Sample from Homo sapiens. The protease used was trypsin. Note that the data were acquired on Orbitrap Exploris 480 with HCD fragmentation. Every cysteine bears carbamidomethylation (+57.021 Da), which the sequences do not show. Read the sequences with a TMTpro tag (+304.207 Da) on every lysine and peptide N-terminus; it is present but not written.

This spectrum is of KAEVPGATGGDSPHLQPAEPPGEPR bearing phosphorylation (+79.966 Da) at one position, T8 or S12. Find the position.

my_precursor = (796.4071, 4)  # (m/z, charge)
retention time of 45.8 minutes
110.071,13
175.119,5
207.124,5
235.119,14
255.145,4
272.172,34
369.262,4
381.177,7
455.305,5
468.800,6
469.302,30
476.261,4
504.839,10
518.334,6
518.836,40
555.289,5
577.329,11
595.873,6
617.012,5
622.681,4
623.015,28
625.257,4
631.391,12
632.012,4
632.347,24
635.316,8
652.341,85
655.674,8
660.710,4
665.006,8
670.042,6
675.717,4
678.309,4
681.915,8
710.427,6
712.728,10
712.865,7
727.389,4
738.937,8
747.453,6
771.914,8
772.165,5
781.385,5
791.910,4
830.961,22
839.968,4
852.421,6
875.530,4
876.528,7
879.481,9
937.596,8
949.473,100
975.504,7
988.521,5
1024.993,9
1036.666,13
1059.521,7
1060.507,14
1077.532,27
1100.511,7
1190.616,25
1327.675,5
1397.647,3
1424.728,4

Ion(s) b8++ at 681.915, b9++ at 710.427 and b10++ at 738.937: match for S12, no match for T8. The modification lies on S12, hence KAEVPGATGGDS[Phospho]PHLQPAEPPGEPR.

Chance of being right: 99%
Matched peaks:
110.071 → imm. H
175.119 → y1
207.124 → internal-PH-CO
235.119 → internal-PH
255.145 → y2-NH3
272.172 → y2
369.262 → b1++
381.177 → internal-EPPG
469.302 → b3++
476.261 → internal-PHLQ
518.836 → b4++
555.289 → y5
595.873 → b6++
631.391 → b7++
635.316 → y6-NH3
652.341 → y6
665.006 → b14+++
681.915 → b8++
710.427 → b9++
712.865 → y13++
738.937 → b10++
771.914 → prec-H3PO4++++
772.165 → prec-H3PO4++++ isotope
781.385 → y7
791.910 → prec-H2O++++
830.961 → b12-H3PO4++
852.421 → y8
879.481 → b13-H3PO4++
937.596 → b3
949.473 → y9
1024.993 → y21-H3PO4++
1036.666 → b4
1059.521 → y10-H2O
1060.507 → y10-NH3
1077.532 → y10
1190.616 → y11
1327.675 → y12
1424.728 → y13